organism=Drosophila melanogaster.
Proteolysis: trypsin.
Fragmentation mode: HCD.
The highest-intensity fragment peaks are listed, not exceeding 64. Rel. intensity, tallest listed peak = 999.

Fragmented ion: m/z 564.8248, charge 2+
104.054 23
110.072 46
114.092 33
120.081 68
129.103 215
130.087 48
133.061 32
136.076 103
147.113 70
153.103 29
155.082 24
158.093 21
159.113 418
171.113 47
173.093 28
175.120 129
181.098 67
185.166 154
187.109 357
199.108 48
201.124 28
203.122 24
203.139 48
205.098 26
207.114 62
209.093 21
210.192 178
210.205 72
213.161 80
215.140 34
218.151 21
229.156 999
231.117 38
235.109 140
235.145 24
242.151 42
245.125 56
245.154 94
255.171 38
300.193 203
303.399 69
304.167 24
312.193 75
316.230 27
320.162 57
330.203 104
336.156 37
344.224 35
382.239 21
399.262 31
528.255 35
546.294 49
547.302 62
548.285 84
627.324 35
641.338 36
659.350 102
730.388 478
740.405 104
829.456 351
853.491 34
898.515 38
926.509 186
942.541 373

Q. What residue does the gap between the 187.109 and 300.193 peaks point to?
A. Delta = 113.084; match: leucine or isoleucine (L/I) (residue mass 113.084).

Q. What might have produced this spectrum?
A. SVLVANRGEIA
Probability: 99%

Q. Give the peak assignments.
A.
y2 +IA: 203.139
y6: 659.350
y7 +A: 730.388
y8 +V: 829.456
y9 +L: 942.541
b2 +SV: 187.109
b3 +L: 300.193
b4 +V: 399.262
b9: 926.509
y6-H2O: 641.338
a2: 159.113
a9: 898.515

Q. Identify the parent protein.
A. Pyruvate carboxylase (Pcb, Q0E9E2), residues 41 to 51.

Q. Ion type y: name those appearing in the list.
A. y2, y6, y7, y8 and y9.

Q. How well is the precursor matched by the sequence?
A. Theoretical m/z = 564.8222, thus error = +4.6 ppm.